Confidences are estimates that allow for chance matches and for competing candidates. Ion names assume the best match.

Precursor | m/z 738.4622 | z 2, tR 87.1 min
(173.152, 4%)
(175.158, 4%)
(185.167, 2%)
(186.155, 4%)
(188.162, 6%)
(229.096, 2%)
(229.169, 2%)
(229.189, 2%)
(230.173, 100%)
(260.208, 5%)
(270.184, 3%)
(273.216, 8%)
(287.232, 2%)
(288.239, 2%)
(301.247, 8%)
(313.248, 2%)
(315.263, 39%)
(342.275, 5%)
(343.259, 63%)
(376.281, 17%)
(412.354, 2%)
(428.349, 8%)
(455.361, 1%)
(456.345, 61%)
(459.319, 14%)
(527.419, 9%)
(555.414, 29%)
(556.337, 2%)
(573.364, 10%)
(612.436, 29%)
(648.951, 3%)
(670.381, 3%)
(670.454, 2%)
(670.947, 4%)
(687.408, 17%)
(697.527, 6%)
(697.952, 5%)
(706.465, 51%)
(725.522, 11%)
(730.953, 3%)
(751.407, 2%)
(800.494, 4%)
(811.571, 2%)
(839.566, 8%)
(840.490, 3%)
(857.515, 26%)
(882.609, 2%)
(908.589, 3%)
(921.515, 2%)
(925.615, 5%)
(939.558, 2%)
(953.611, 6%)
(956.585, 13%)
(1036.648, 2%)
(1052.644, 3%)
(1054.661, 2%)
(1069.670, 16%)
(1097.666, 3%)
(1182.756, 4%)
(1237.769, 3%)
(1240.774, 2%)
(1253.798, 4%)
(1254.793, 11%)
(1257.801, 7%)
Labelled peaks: y_1 +K(+229.16) = 376.281 | y_4 +NNM(+15.99) = 751.407 | y_6 +GI = 921.515 | b_1 +(+229.16)-I = 343.259 | b_2 +L = 456.345 | b_3 +V = 555.414 | b_4 +G = 612.436 | b_5 +I = 725.522 | b_6 +N = 839.566 | b_7 +N = 953.611 | y_2-CH4SO = 459.319 | y_3-CH4SO = 573.364 | y_4-CH4SO = 687.408 | y_5-CH4SO = 800.494 | y_6-CH4SO = 857.515 | y_7-CH4SO = 956.585 | y_8-CH4SO = 1069.670 | b_8-CH4SO = 1036.648 | a_1 = 315.263 | a_2 = 428.349 | a_3 = 527.419 | a_5 = 697.527 | a_6 = 811.571 | a_7 = 925.615 | p-CH4SO^2+ = 706.465 | internal NN = 229.096 | internal LVG = 270.184 | whole tag = 230.173
Candidate: (+229.16)-ILVGINNM(+15.99)K(+229.16) (secure, 99%)
Explained intensity: 81%
Bonds covered: 8 of 8
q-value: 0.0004
Source protein: Flagellin (Dhaf_4189, B8FTV4)
Position in protein: 265-273
Organism: Desulfitobacterium hafniense
Measured neutral mass: 1474.910 Da

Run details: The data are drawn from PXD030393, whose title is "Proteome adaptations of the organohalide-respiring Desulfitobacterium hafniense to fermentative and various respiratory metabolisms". Derived from Desulfitobacterium hafniense DCB-2. Sample conditions: strain: DCB-2; material: cells; extract: OFF-Gel peptide fraction; fraction: 12. Protein cleavage by trypsin. The instrument in this experiment was Orbitrap Fusion Lumos; ions were fragmented by HCD.